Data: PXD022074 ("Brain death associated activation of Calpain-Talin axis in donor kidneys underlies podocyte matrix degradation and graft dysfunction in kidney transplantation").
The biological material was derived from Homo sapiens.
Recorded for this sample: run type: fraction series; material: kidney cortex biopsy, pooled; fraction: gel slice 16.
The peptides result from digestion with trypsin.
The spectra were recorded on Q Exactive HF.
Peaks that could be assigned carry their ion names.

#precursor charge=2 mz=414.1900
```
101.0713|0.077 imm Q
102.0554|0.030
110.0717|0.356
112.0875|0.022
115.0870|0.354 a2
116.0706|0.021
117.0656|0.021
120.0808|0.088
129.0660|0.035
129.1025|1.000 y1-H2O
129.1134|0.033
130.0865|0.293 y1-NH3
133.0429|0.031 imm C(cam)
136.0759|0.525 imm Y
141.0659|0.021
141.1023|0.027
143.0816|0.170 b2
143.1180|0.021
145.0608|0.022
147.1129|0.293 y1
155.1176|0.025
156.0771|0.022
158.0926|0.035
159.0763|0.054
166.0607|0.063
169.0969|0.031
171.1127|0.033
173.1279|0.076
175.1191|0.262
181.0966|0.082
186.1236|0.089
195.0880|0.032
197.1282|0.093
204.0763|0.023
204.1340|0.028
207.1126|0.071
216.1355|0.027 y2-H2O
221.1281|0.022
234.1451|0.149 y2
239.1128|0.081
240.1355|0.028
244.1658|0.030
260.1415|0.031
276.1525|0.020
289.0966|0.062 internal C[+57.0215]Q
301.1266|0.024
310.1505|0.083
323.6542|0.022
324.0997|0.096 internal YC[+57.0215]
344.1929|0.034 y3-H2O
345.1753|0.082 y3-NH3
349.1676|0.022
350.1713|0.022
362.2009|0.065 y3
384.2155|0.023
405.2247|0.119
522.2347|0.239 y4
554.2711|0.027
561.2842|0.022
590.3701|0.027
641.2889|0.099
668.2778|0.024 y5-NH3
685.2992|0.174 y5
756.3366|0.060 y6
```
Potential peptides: {"AAYC[+57.0215]QSK": "firm"}
Modified residues: carbamidomethylation on C4 | Chemical formula: C34H54N10O12S | Precursor error: +1.3 ppm | Explained intensity: 61% | Source protein: Retinol dehydrogenase 13 (RDH13, Q8NBN7) | Protein's organism: Homo sapiens | Observed mass: 826.365 Da | Residues whose order the peaks leave open: none